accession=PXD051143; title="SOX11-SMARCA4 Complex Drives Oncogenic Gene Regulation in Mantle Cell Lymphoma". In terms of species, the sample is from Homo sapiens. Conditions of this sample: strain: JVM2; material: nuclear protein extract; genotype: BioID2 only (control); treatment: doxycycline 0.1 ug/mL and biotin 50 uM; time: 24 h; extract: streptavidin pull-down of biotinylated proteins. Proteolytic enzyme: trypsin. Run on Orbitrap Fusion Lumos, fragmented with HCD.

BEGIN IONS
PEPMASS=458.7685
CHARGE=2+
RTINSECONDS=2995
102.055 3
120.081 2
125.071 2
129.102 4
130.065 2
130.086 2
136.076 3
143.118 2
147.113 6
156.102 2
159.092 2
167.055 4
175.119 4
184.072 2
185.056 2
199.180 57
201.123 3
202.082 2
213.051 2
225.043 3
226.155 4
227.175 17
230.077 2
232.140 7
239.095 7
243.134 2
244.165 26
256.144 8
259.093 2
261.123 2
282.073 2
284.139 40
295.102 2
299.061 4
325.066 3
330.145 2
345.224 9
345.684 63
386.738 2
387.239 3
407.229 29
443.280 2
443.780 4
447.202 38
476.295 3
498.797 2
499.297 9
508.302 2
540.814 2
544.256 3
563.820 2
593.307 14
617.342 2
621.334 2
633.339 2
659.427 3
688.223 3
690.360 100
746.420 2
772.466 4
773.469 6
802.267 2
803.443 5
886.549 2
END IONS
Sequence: ILPWYPK (prob. 0.99)
Modified residues: none
Elemental formula: C48H69N9O9
Precursor error: +0.7 ppm
Intensity explained: 76%
Backbone bonds with an ion: 6 of 6
Source protein: THO complex subunit 2 (THOC2, Q8NI27)
Organism: Homo sapiens
Order not shown by the fragments: none
Peaks accounted for:
* 129.102 = y1-H2O
* 130.086 = y1-NH3
* 136.076 = imm(Y)
* 147.113 = y1
* 159.092 = imm(W)
* 199.180 = a2
* 226.155 = y2-H2O
* 227.175 = b2
* 244.165 = y2
* 256.144 = internal PW-CO
* 261.123 = internal YP
* 284.139 = internal PW
* 345.684 = y5++
* 407.229 = y3
* 447.202 = internal PWY
* 544.256 = internal PWYP
* 593.307 = y4
* 690.360 = y5
* 803.443 = y6